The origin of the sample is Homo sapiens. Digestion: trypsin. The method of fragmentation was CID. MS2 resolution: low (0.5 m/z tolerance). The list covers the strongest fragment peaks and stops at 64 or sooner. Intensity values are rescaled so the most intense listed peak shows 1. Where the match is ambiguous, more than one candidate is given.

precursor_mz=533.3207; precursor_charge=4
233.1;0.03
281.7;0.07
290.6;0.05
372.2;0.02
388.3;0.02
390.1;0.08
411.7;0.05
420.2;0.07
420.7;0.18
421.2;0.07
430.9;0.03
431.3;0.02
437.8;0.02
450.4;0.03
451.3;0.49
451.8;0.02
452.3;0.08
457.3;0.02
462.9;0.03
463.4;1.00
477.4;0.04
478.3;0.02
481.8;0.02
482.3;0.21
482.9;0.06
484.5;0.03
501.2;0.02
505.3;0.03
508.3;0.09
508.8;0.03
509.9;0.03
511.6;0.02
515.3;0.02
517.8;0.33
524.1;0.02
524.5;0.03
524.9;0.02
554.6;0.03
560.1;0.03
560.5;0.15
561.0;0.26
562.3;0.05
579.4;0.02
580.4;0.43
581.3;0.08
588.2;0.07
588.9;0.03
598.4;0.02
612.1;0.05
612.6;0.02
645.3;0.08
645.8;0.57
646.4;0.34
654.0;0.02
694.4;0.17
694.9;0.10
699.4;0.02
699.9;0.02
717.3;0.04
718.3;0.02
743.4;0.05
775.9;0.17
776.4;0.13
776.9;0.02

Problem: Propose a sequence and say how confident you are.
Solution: [TMTpro]-K[TMTpro]LLPDDPYEK[TMTpro] (confidence 0.99)

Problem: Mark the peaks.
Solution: 451.3 [y1 +K[TMTpro]], 580.4 [y2 +E], 743.4 [y3 +Y], 420.7 [y4^2 +P], 482.3 [b3^2 +[TMTpro]-K[TMTpro]LL], 645.8 [b6^2 +PDD], 694.4 [b7^2 +P], 775.9 [b8^2 +Y], 581.3 [y2 13C]

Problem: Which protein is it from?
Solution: Glutathione S-transferase omega-1 (GSTO1, P78417), residues 101 to 110.

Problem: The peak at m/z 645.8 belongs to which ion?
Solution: That's b6^2 at m/z 645.8, in other words the first 6 residues (KLLPDD), charge 2+.

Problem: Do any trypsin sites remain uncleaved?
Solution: Yes, 1; the enzyme did not cut after K1.

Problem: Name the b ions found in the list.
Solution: b3, b6, b7 and b8.